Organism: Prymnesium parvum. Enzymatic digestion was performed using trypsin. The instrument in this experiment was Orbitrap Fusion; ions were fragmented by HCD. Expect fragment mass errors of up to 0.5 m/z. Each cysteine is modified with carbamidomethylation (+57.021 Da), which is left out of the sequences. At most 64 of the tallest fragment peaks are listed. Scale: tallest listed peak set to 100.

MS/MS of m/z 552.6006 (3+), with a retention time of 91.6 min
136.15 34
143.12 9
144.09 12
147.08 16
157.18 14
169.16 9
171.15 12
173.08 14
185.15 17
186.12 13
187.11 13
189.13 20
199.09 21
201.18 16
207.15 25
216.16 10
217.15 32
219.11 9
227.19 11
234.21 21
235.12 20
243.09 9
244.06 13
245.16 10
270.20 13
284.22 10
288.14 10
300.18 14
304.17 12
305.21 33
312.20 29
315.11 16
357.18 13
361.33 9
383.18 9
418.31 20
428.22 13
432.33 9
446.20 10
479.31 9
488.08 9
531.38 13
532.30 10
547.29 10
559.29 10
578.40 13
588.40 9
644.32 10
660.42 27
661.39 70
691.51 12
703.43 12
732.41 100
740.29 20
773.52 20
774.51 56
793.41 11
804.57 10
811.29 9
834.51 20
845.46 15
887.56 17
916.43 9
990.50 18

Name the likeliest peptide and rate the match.
YASMTADAIANELASK (99%)

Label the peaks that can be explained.
136.15 imm. Y | 147.08 y1 | 207.15 a2 | 216.16 y2-H2O | 217.15 b2-H2O or y2-NH3 | 234.21 y2 | 288.14 y3-NH3 | 304.17 b3-H2O | 305.21 y3 | 418.31 y4 | 547.29 y5 | 644.32 y6-NH3 | 661.39 y6 | 732.41 y7 | 740.29 b7 | 811.29 b8 | 845.46 y8 | 916.43 y9

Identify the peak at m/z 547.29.
The peak at m/z 547.29 is the ion y5, which here means the last 5 residues (ELASK), charge 1+.

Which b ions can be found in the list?
b7 and b8.

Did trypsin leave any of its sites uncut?
None were missed.

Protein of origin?
methionine adenosyltransferase (AB1Y20_005107, A0AB34J5M7), residues 448 to 463.